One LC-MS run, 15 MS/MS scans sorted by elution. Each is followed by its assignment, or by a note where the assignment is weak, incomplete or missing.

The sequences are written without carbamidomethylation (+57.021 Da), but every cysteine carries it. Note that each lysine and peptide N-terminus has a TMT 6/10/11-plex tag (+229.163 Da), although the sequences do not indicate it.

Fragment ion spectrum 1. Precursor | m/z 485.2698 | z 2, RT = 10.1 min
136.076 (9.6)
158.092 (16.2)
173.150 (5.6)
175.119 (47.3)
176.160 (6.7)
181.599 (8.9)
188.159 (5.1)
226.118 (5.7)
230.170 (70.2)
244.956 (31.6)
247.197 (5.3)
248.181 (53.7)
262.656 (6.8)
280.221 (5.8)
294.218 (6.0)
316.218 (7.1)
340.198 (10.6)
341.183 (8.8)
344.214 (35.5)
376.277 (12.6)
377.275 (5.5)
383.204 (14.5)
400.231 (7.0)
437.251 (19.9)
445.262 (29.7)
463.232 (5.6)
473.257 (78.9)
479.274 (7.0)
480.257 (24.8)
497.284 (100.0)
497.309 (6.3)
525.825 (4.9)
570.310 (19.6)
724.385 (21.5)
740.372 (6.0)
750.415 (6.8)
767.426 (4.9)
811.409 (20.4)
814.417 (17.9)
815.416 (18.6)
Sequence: none found

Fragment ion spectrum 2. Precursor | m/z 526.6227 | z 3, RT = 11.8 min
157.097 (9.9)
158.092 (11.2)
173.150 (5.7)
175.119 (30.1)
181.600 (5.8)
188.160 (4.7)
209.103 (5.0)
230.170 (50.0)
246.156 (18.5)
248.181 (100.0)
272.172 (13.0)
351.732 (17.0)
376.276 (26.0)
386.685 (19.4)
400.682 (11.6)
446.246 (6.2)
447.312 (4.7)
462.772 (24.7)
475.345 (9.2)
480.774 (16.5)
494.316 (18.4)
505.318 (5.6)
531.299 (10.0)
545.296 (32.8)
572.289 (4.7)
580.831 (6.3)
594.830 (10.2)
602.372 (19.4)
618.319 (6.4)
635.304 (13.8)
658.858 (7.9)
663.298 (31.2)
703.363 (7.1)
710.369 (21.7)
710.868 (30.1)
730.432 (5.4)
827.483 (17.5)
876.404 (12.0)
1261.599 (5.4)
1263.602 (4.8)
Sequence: KDEEEVQSR (high)
Formula: C60[13C]8H114N16[15N]2O24
Fragment annotation: {"y(1)": 175.12, "y(5)": 618.32, "y(7)": 876.40, "b(2)²⁺": 351.73, "b(4)²⁺": 480.77, "b(5)²⁺": 545.30, "b(6)²⁺": 594.83, "b(7)²⁺": 658.86, "y(1)-NH3": 158.09, "whole tag": 230.17}

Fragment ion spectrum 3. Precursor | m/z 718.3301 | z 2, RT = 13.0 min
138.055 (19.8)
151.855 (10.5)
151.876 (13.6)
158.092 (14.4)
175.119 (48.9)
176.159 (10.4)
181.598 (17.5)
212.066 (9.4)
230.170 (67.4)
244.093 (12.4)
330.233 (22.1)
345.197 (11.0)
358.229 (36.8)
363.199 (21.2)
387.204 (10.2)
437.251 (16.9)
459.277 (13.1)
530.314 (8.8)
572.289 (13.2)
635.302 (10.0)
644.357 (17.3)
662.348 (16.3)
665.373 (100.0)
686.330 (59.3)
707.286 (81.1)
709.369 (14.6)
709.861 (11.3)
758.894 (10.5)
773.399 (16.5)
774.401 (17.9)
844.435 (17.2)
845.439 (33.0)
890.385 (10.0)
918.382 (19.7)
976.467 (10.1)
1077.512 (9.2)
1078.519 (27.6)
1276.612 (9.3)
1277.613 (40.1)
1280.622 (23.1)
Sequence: DCSDPNPM[Oxidation]VR (low)
Fragment annotation: {"y(1)": 175.12, "b(1)": 345.20, "b(4)": 707.29, "b(6)": 918.38, "y(1)-NH3": 158.09, "y(6)-CH4SO": 665.37, "a(6)": 890.39, "precursor-CH4SO²⁺": 686.33, "whole tag": 230.17}

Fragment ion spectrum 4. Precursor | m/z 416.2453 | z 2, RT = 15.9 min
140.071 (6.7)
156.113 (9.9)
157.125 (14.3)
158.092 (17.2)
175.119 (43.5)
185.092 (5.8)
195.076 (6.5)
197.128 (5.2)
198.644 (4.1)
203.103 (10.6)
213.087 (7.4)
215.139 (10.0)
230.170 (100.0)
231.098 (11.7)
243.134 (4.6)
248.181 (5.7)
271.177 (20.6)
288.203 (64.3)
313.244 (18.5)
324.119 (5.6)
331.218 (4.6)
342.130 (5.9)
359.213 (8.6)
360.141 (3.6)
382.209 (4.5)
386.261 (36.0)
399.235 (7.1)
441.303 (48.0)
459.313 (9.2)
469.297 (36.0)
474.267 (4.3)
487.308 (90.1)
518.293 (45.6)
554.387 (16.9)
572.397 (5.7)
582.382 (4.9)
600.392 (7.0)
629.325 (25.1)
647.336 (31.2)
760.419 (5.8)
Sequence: no reliable match

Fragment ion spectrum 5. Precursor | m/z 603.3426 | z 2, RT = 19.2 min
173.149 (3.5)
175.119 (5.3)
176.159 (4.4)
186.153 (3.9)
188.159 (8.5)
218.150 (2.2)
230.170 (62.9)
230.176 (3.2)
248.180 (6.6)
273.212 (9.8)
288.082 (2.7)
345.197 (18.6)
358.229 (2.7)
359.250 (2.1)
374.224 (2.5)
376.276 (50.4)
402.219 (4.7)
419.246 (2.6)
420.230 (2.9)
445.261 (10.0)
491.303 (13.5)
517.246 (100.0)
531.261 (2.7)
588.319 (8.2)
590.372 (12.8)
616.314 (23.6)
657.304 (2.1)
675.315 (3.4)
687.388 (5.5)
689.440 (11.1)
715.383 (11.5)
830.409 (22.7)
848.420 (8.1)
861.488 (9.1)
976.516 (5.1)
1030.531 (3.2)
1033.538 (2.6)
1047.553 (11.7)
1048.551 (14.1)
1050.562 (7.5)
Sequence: none found

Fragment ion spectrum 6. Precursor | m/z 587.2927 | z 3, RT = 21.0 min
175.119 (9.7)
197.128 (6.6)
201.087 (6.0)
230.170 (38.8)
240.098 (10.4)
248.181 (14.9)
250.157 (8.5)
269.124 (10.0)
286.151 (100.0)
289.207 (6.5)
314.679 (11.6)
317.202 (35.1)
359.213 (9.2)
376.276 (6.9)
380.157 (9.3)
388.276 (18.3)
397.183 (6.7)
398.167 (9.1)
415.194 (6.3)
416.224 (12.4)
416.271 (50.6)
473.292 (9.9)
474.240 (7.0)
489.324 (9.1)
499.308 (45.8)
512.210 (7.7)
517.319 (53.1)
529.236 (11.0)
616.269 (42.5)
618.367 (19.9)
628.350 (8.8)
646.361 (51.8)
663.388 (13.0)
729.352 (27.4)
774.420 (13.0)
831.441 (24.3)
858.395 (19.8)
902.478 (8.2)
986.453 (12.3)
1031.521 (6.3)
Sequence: APSASSTAAASFFCR (low)
Fragment annotation: {"y(1)": 175.12, "y(7)": 858.40, "b(7)": 831.44, "b(8)": 902.48, "whole tag": 230.17}

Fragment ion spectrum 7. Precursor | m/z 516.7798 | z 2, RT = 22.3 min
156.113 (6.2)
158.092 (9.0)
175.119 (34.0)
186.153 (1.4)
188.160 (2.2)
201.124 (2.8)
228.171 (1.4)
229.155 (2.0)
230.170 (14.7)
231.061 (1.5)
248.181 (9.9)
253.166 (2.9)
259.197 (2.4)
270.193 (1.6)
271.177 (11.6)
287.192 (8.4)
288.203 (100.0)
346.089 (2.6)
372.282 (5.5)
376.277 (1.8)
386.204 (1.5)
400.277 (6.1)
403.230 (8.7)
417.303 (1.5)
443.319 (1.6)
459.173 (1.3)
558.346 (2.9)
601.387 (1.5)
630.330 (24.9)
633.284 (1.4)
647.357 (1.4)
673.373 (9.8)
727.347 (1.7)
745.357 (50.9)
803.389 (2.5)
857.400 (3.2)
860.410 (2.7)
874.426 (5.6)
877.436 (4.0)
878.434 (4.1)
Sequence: GLDDDLR (moderate)
Fragment annotation: {"y(1)": 175.12, "y(2)": 288.20, "y(3)": 403.23, "y(5)": 633.28, "b(1)": 287.19, "b(2)": 400.28, "b(4)": 630.33, "b(5)": 745.36, "y(1)-NH3": 158.09, "y(2)-H2O": 270.19, "y(2)-NH3": 271.18, "y(3)-NH3": 386.20, "b(5)-H2O": 727.35, "a(1)": 259.20, "a(2)": 372.28, "internal DD": 231.06, "internal DDD": 346.09, "internal LDDD": 459.17, "whole tag": 230.17}

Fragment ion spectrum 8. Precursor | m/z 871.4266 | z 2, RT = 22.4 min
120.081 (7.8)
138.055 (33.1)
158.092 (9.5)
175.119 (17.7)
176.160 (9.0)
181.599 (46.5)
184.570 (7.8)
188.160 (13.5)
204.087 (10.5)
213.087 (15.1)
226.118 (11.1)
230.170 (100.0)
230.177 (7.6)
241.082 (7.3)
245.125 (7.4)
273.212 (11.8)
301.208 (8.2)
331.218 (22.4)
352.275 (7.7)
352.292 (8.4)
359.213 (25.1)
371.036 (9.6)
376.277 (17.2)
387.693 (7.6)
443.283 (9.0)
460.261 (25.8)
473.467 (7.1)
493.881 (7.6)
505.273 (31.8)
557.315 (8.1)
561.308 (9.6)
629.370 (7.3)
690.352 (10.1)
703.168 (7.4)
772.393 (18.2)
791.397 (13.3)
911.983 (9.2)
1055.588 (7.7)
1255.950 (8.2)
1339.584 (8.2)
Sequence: ETTETFSPDATASR (high)
Formula: C70[13C]4H117N18[15N]O29
Fragment annotation: {"y(1)": 175.12, "y(5)": 505.27, "b(1)": 359.21, "b(2)": 460.26, "b(3)": 561.31, "b(4)": 690.35, "b(5)": 791.40, "y(1)-NH3": 158.09, "y(2)-NH3": 245.13, "a(1)": 331.22, "imm F": 120.08, "whole tag": 230.17}

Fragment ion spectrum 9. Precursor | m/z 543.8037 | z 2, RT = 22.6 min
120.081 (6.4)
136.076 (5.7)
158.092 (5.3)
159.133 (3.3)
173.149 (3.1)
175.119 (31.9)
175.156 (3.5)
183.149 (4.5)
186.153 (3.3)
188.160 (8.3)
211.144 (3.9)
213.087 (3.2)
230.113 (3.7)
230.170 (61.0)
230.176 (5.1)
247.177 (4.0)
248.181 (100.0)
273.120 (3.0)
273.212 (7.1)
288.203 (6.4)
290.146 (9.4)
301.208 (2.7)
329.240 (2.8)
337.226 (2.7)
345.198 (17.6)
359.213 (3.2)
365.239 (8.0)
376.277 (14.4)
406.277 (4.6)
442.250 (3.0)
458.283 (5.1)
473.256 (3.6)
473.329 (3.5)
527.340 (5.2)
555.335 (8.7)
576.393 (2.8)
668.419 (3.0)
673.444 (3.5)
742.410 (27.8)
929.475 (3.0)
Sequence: no peptide assigned

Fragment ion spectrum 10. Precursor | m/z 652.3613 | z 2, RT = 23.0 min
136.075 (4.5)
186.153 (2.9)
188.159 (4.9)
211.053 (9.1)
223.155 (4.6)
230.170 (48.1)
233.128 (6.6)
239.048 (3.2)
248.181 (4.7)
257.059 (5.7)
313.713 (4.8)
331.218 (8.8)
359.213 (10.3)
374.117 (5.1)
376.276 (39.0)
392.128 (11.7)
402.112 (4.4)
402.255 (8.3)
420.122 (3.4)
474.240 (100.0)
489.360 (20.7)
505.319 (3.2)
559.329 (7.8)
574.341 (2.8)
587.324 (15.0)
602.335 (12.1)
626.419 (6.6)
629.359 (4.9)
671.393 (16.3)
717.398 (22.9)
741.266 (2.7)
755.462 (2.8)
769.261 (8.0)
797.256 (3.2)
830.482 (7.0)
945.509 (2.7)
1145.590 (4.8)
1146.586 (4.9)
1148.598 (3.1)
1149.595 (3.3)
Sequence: no confident match

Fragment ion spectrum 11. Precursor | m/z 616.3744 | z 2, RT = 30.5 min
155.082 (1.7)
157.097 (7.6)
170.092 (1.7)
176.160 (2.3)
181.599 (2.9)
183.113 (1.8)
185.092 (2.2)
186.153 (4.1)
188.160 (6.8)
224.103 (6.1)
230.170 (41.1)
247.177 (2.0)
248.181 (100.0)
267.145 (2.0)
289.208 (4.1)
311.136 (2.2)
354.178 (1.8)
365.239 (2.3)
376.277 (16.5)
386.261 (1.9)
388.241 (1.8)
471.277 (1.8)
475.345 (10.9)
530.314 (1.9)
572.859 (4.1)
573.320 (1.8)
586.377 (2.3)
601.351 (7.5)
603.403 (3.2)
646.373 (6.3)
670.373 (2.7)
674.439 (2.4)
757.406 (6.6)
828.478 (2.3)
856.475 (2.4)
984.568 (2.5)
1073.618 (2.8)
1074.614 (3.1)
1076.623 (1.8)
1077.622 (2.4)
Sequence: EQAAQVK (low)
Fragment annotation: {"y(1)": 376.28, "y(2)": 475.35, "y(3)": 603.40, "y(4)": 674.44, "b(5)": 757.41, "b(6)": 856.48, "y(3)-NH3": 586.38, "a(3)": 530.31, "a(6)": 828.48, "whole tag": 230.17}

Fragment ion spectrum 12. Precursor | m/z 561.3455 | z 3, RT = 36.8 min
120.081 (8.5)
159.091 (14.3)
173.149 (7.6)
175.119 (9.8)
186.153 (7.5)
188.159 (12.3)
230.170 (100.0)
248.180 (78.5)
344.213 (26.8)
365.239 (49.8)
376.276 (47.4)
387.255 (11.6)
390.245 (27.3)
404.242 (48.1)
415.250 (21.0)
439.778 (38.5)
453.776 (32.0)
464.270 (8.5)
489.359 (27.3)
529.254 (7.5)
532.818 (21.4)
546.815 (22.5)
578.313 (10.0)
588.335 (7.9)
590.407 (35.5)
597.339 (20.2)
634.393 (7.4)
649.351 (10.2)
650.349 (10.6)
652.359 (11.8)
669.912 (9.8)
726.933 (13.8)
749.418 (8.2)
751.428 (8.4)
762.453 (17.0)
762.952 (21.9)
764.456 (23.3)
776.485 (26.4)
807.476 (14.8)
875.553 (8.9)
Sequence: VLLDHVADTLK (low)
Fragment annotation: {"y(1)": 376.28, "y(2)": 489.36, "y(3)": 590.41, "b(8)²⁺": 546.82, "b(9)²⁺": 597.34, "y(4)-H2O²⁺": 344.21, "b(9)-H2O²⁺": 588.34, "whole tag": 230.17}

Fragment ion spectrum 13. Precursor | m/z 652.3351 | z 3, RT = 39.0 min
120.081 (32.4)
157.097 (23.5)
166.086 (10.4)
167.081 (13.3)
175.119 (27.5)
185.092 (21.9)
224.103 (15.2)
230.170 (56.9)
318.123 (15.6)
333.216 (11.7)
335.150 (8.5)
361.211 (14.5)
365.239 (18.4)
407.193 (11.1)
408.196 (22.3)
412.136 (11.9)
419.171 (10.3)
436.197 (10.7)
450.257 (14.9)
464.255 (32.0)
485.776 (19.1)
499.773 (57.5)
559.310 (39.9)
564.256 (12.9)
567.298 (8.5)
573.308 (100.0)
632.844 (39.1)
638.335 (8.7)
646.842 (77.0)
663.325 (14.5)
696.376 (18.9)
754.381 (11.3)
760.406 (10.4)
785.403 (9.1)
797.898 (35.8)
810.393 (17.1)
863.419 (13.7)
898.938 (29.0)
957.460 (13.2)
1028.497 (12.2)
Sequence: M[Oxidation]ASQWQGM[Oxidation]RTSVRR (very low)
Fragment annotation: {"y(1)": 175.12, "y(10)²⁺": 646.84, "y(12)²⁺": 754.38, "b(4)": 663.33, "y(10)-NH3²⁺": 638.34, "whole tag": 230.17}

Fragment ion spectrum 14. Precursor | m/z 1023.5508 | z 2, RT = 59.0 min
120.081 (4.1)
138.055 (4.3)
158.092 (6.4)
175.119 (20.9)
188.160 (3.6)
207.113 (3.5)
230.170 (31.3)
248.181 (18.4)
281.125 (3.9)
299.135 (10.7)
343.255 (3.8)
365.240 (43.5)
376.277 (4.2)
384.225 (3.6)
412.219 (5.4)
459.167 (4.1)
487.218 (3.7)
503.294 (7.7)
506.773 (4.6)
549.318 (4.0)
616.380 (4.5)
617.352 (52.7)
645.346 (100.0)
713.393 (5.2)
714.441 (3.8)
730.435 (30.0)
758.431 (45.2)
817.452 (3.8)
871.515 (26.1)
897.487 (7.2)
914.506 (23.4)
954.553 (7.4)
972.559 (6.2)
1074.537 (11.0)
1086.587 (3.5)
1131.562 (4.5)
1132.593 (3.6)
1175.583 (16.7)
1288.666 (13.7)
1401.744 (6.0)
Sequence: LVGGSSVCEGIAEVRQR (low)
Fragment annotation: {"y(1)": 175.12, "y(6)": 758.43, "y(7)": 871.52, "b(1)": 343.26, "b(6)": 730.44, "b(10)": 1175.58, "b(11)": 1288.67, "y(1)-NH3": 158.09, "whole tag": 230.17}

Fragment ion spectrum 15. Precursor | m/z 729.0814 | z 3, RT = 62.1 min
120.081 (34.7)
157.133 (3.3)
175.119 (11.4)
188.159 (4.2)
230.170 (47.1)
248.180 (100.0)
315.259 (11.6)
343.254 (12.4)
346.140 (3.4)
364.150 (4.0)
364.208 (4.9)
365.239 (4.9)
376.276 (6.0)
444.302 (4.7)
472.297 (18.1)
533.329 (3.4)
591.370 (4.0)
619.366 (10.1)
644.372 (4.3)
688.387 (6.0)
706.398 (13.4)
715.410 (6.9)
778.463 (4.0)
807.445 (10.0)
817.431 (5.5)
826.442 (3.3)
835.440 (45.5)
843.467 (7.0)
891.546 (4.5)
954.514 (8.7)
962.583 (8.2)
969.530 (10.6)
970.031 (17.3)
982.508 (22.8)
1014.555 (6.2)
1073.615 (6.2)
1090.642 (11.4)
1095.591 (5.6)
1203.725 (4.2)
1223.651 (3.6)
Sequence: unknown

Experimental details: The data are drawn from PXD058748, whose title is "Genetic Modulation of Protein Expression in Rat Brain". Species sampled: Rattus norvegicus. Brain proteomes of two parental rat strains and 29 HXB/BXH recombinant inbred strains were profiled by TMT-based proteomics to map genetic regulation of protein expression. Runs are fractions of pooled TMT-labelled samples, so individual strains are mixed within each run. Recorded for this sample: material: whole brain. The peptides come from proteins digested with trypsin. Fragmentation was carried out by HCD, with Orbitrap Fusion as the instrument.